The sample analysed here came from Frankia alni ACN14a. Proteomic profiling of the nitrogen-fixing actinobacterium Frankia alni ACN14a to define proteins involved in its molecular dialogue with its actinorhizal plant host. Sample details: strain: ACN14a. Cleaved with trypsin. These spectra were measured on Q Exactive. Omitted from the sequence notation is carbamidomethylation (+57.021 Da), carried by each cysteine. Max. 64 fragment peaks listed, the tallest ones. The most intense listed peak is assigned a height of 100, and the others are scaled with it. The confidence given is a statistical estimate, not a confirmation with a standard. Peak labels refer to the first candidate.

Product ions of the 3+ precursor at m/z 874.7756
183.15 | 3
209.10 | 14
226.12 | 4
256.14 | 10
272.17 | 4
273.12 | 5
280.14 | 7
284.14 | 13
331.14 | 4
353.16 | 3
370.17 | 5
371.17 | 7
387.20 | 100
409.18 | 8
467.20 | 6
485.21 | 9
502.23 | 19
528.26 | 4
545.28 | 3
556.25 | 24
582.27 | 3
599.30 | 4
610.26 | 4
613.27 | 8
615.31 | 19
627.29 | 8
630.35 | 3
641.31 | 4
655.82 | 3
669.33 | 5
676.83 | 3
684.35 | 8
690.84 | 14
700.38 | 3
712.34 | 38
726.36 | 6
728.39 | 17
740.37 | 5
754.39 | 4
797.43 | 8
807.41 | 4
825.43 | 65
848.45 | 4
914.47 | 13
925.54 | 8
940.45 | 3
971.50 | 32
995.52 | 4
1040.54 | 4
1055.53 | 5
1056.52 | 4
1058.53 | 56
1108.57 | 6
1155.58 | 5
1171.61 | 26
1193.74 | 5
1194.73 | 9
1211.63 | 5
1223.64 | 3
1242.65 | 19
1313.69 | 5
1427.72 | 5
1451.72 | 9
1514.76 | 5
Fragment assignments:
387.20,y3
502.23,y4
615.31,y5
728.39,y6
914.47,y7
971.50,y8
1058.53,y9
1171.61,y10
1242.65,y11
1313.69,y12
1427.72,y13
1514.76,y14
209.10,b2
280.14,b3
409.18,b4
556.25,b5
613.27,b6
712.34,b7
825.43,b8
1108.57,b10
690.84,b13^2
1451.72,b14
726.36,b14^2
273.12,y2-NH3
370.17,y3-NH3
807.41,b8-H2O
528.26,a5
684.35,a7
797.43,a8
256.14,int PW-CO
284.14,int PW
331.14,int SGW
353.16,int PWS-H2O
371.17,int PWS
485.21,int HAEF
627.29,int PWSNAA
Proposed peptide: AHAEFGVLPWSNAAISGWILDPDR (confidence 99%)
Formula: C121H176N32O34
Calculated monoisotopic mass: 2621.3027 Da
Explained intensity: 84%
Stretches of unproven order: A1-H2, P9-W10, P22-R24